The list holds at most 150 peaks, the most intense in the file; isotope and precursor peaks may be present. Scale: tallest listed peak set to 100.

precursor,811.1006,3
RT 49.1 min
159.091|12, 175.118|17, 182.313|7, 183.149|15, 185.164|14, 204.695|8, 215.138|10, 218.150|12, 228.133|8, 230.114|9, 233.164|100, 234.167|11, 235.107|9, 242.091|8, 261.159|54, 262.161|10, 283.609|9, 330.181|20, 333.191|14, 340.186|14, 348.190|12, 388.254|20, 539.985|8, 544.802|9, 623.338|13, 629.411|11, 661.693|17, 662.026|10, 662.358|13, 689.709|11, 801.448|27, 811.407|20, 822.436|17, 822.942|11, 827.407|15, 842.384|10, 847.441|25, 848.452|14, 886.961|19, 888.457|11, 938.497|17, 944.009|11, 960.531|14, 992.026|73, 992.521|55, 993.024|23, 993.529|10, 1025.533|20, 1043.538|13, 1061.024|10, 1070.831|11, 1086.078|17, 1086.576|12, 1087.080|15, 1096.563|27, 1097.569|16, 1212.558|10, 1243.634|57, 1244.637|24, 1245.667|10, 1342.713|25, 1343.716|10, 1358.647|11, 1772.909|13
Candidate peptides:
  IFSTPIESTLVFASHGDQIGLAK | secure
Monoisotopic mass: 2430.2795 Da | Bonds covered: 13 of 22
Marked peaks: 218.15 = y2 +AK, 388.25 = y4 +GL, 801.45 = y8, 938.50 = y9 +H, 1025.53 = y10 +S, 1096.56 = y11 +A, 1243.63 = y12 +F, 1342.71 = y13 +V, 822.44 = y16^2 +STL, 1772.91 = y17 +E, 886.96 = y17^2, 992.03 = y19^2 +PI, 1086.08 = y21^2 +ST, 261.16 = b2 +IF, 348.19 = b3 +S, 330.18 = b3-H2O, 233.16 = a2, 215.14 = int. TL, 235.11 = int. FS, 340.19 = int. PIE, 234.17 = a2 isotope, 262.16 = b2 isotope, 822.94 = y16^2 isotope, 992.52 = y19^2 isotope, 993.02 = y19^2 2nd isotope, 993.53 = y19^2 3rd isotope, 1086.58 = y21^2 isotope, 1087.08 = y21^2 2nd isotope, 1097.57 = y11 isotope, 1244.64 = y12 isotope, 1343.72 = y13 isotope

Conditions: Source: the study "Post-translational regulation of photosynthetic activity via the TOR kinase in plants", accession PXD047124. Sample from Nicotiana benthamiana. Experimental condition: material: leaf; treatment: biotin labelling; time: 30 min; extract: streptavidin enrichment of biotinylated proteins. Protein digestion was performed with trypsin. Spectra from Q Exactive, fragmentation method HCD.